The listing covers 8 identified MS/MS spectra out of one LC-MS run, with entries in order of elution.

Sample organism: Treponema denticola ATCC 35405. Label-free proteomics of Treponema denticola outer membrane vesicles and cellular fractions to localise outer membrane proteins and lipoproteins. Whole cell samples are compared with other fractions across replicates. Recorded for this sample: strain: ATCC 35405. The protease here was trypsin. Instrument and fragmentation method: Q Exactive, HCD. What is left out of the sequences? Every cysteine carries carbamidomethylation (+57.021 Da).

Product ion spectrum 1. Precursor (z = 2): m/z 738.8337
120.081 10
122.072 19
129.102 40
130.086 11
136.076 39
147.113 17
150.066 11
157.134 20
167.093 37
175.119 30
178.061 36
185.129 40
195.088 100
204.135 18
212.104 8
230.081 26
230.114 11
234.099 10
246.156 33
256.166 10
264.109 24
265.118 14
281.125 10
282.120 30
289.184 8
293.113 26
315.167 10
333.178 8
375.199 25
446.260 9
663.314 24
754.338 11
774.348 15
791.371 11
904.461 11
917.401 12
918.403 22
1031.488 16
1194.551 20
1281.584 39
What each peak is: 175.119 y1, 246.156 y2, 375.199 y3, 754.338 y6, 917.401 y7, 195.088 b2, 282.120 b3, 264.109 b3-H2O, 167.093 a2, 136.076 imm(Y), 918.403 y7 isotope
Rank 1: GHSYLYYTDEAR as its M+2 isotope 90%

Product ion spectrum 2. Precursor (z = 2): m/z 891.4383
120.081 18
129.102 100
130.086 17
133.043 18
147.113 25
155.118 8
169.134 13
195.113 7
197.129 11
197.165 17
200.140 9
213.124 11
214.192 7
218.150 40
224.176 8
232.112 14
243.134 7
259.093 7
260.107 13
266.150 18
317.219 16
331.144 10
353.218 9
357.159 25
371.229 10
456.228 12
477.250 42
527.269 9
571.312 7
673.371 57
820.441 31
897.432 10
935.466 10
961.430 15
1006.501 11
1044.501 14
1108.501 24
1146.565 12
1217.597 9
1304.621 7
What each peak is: 147.113 y1, 218.150 y2, 317.219 y3, 477.250 y4, 673.371 y6, 820.441 y7, 935.466 y8, 1006.501 y9, 371.229 b3, 571.312 b5, 961.430 b9, 1108.501 b10, 1304.621 b12, 129.102 y1-H2O, 130.086 y1-NH3, 200.140 y2-H2O, 1146.565 y11-CH4SO, 1217.597 y12-CH4SO, 224.176 b2-H2O, 353.218 b3-H2O, 897.432 b9-CH4SO, 1044.501 b10-CH4SO, 214.192 a2, 169.134 internal-PV-CO, 197.129 internal-PV, 232.112 internal-VC-CO, 243.134 internal-IE, 259.093 internal-EE, 260.107 internal-VC, 331.144 internal-CVA, 357.159 internal-PVC, 456.228 internal-PVCV, 527.269 internal-PVCVA, 120.081 imm(F), 133.043 imm(C(cam))
Rank 1: KIEEAGM[Oxidation]ADFPVCVAK as its M+1 isotope 99%

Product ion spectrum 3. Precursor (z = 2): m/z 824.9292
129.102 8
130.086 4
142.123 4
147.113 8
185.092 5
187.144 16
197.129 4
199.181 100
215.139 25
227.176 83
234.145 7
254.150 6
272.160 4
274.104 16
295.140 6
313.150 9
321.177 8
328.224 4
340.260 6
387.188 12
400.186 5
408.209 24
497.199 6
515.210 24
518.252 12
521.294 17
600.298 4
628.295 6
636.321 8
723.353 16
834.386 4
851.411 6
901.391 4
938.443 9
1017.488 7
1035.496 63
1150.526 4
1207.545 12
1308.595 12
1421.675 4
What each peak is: 147.113 y1, 234.145 y2, 321.177 y3, 408.209 y4, 521.294 y5, 636.321 y6, 723.353 y7, 851.411 y8, 938.443 y9, 1035.496 y10, 518.252 y10++, 1150.526 y11, 1207.545 y12, 1308.595 y13, 1421.675 y14, 227.176 b2, 340.260 b3, 129.102 y1-H2O, 130.086 y1-NH3, 834.386 y8-NH3, 1017.488 y10-H2O, 199.181 a2, 185.092 internal-PS, 187.144 internal-IT-CO, 197.129 internal-IT-H2O, 215.139 internal-IT, 254.150 internal-ITG-H2O, 272.160 internal-ITG, 274.104 internal-TGD, 295.140 internal-PSQ-H2O, 313.150 internal-PSQ, 328.224 internal-IIT, 387.188 internal-ITGD, 400.186 internal-PSQS, 515.210 internal-PSQSD, 628.295 internal-PSQSDI
Rank 1: LIITGDPSQSDISSSK as its M+1 isotope 99%

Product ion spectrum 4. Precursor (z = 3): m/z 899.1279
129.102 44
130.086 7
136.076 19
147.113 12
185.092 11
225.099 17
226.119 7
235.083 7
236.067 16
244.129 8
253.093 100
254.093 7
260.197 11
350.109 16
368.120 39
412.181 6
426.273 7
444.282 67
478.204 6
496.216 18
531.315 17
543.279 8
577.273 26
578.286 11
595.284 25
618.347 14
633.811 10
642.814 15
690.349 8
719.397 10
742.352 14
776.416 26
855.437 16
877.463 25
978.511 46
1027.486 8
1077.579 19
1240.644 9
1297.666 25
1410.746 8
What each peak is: 147.113 y1, 260.197 y2, 444.282 y4, 531.315 y5, 618.347 y6, 719.397 y7, 776.416 y8, 877.463 y9, 978.511 y10, 1077.579 y11, 1240.644 y12, 1297.666 y13, 1410.746 y14, 253.093 b2, 368.120 b3, 496.216 b4, 595.284 b5, 742.352 b6, 855.437 b7, 1027.486 b9, 642.814 b11++, 129.102 y1-H2O, 130.086 y1-NH3, 426.273 y4-H2O, 235.083 b2-H2O, 350.109 b3-H2O, 478.204 b4-H2O, 577.273 b5-H2O, 633.811 b11-H2O++, 690.349 b12-H2O++, 225.099 a2, 185.092 internal-SP, 244.129 internal-DK, 136.076 imm(Y)
Rank 1: DHDKVFLGDKEIGYVTTGTSSPSLK as its M+1 isotope 99%

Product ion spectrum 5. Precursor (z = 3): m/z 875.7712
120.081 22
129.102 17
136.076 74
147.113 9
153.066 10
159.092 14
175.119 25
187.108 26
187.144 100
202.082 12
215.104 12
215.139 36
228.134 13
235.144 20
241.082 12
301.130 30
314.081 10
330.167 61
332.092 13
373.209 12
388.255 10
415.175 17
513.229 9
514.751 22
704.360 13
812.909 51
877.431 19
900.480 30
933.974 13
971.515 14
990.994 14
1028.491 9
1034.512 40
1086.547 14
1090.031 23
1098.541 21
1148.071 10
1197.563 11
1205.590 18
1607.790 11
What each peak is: 175.119 y1, 1028.491 y8, 514.751 y8++, 812.909 y14++, 877.431 y15++, 933.974 y16++, 990.994 y17++, 1034.512 y18++, 1098.541 y19++, 1148.071 y20++, 1205.590 y21++, 215.139 b2, 330.167 b3, 1607.790 y14-NH3, 1090.031 y19-NH3++, 187.144 a2, 187.108 internal-DV-CO, 202.082 internal-SN, 215.104 internal-DV, 228.134 internal-VQ, 120.081 imm(F), 136.076 imm(Y)
Rank 1: TIDVQSNIEPVTLADREGSNFYR as its M+1 isotope 90%

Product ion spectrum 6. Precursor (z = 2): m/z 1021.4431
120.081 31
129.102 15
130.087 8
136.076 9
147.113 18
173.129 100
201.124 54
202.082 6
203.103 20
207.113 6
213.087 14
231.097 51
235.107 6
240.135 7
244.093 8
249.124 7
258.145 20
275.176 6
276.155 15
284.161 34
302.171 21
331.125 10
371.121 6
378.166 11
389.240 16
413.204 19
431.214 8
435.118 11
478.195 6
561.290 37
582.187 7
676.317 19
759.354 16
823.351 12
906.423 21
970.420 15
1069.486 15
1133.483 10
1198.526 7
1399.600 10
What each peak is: 147.113 y1, 276.155 y2, 389.240 y3, 561.290 y5, 676.317 y6, 823.351 y7, 970.420 y8, 1133.483 y9, 201.124 b2, 302.171 b3, 431.214 b4, 129.102 y1-H2O, 130.087 y1-NH3, 258.145 y2-H2O, 759.354 y7-CH4SO, 906.423 y8-CH4SO, 1069.486 y9-CH4SO, 1198.526 y10-CH4SO, 1399.600 y12-CH4SO, 284.161 b3-H2O, 413.204 b4-H2O, 173.129 a2, 202.082 internal-SN, 203.103 internal-TE-CO, 207.113 internal-FS-CO, 213.087 internal-TE-H2O, 231.097 internal-TE, 235.107 internal-FS, 244.093 internal-NE, 331.125 internal-SNE, 378.166 internal-TEF, 435.118 internal-M[Oxidation]DGD, 478.195 internal-EFSN, 120.081 imm(F), 136.076 imm(Y)
Rank 1: SITEFSNEYFM[Oxidation]DGDIEK as its M+1 isotope 99%

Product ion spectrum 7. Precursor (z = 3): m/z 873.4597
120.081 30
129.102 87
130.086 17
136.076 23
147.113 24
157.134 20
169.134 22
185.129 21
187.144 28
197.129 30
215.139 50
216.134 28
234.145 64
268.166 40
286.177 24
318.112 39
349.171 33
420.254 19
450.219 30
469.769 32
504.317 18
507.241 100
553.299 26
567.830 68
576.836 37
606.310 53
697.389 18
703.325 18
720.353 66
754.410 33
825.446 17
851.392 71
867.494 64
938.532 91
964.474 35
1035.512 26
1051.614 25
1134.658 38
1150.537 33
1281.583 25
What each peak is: 147.113 y1, 234.145 y2, 349.171 y3, 450.219 y4, 507.241 y5, 606.310 y6, 720.353 y7, 851.392 y8, 964.474 y9, 1035.512 y10, 1150.537 y11, 1281.583 y12, 697.389 b7, 754.410 b8, 867.494 b9, 938.532 b10, 469.769 b10++, 1051.614 b11, 576.836 b12++, 129.102 y1-H2O, 130.086 y1-NH3, 216.134 y2-H2O, 703.325 y7-NH3, 1134.658 b12-H2O, 567.830 b12-H2O++, 157.134 internal-LA-CO, 169.134 internal-PV-CO, 185.129 internal-LA, 187.144 internal-LT-CO, 197.129 internal-PV, 215.139 internal-LT, 268.166 internal-ALT-H2O, 286.177 internal-ALT, 318.112 internal-AMD, 553.299 internal-PVDGLA
Rank 1: LGSKPVDGLALTLAMDALMNVGTDSK as its M+1 isotope 99%

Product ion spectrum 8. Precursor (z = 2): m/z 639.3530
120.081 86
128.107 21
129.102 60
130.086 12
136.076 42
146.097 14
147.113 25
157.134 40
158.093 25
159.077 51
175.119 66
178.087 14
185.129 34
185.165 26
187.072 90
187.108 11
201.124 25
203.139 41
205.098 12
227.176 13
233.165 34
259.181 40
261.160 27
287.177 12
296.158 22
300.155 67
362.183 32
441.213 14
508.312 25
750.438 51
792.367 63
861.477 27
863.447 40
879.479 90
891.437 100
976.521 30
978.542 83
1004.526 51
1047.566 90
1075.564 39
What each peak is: 203.139 y2, 750.438 y7, 879.479 y8, 978.542 y9, 187.072 b2, 300.155 b3, 792.367 b7, 891.437 b8, 1004.526 b9, 1075.564 b10, 185.129 y2-H2O, 159.077 a2, 863.447 a8, 1047.566 a10
Rank 1: DALVEIEVIALA + a sodium ion in place of a proton (+21.982 Da) (site open) 90%